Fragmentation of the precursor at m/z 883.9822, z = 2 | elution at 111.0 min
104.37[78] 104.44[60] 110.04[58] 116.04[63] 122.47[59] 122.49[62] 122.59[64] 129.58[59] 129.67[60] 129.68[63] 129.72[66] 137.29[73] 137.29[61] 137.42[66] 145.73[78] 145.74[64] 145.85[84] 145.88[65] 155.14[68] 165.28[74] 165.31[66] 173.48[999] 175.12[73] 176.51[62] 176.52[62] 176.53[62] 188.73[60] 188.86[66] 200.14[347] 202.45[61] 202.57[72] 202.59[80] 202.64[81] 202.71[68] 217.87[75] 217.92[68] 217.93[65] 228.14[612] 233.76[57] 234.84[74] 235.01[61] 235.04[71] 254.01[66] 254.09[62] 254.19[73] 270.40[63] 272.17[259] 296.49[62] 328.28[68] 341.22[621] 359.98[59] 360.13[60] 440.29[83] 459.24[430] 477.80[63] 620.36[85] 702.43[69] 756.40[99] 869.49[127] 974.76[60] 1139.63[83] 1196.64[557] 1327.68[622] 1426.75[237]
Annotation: y1 +R = 175.12, y2 +P = 272.17, y6 = 756.40, y7 +L = 869.49, y10 +GNV = 1139.63, y11 +G = 1196.64, y12 +M = 1327.68, y13 +V = 1426.75, b2 +NI = 228.14, b3 +L = 341.22, b4 +V = 440.29, a2 = 200.14
Hits:
  NILVMGGNVLNELQPR	firm, 99%
Chemical formula: C76H131N23O23S
Calculated mass: 1765.9509 Da
Intensity explained: 44%
Backbone bonds with an ion: 9 of 15
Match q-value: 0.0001
Protein: Conserved domain protein (DVU_0907, Q72DM2)
Taxon: Nitratidesulfovibrio vulgaris

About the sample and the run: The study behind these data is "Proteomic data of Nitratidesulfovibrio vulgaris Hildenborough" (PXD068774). The sample material stems from Nitratidesulfovibrio vulgaris str. Hildenborough. Cell pellets freeze-thaw lysed, deoxycholate, DTT/IAA, in-solution trypsin digestion, BSA spike, C18 ziptip desalting; nanoLC C18 120-min gradient, Orbitrap Fusion positive mode, CID MS2 in ion trap, label-free. Sample details: strain: Hildenborough DSM 644; material: whole cell pellet; treatment: no sulfamethoxazole; dose: 0 µM; medium: hydrogen, acetate, sulfate; time: day 31, late stationary phase; extract: tryptic digest of crude extract. Digestion enzyme: trypsin. The spectra come from Orbitrap Fusion, and fragmentation was by HCD.